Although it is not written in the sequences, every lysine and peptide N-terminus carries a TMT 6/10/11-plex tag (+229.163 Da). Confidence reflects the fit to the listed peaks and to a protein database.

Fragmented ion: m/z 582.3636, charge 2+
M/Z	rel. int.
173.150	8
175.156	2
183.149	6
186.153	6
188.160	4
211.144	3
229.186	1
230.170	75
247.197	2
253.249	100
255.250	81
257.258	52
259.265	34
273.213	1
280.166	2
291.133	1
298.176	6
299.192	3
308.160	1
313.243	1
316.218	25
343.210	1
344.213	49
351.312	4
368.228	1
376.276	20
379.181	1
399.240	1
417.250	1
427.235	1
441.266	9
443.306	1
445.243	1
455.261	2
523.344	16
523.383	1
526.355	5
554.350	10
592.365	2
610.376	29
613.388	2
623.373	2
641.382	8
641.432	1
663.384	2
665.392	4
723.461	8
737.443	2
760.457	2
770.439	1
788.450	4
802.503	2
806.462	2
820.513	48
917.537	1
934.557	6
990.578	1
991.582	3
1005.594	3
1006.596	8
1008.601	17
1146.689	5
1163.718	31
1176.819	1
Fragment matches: 376.28 = y1 +K; 610.38 = y3 +AY; 723.46 = y4 +I; 820.51 = y5 +P; 344.21 = b2 +GG; 441.27 = b3 +P; 554.35 = b4 +I; 788.45 = b6 +AY; 592.37 = y3-H2O; 770.44 = b6-H2O; 316.22 = a2; 526.36 = a4; 760.46 = a6; 1163.72 = prec; 445.24 = internal PIAY; 230.17 = whole tag
Candidate: GGPIAYK, 85%
Modifications: only the fixed ones
Elemental formula: C49[13C]8H92N10[15N]2O13
Theoretical neutral mass: 1162.7116 Da
Precursor mass error: +0.9 ppm
Protein's organism: Pisum sativum
Observed mass: 1162.713 Da
Order taken from the database: G1-G2, A5-Y6

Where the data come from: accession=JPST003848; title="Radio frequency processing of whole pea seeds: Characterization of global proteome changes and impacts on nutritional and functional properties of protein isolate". Sample origin: Lathyrus oleraceus subsp. oleraceus. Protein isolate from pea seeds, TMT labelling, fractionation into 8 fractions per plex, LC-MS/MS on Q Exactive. The sample: material: seed protein isolate. The peptides result from digestion with trypsin. Note that the instrument was Q Exactive.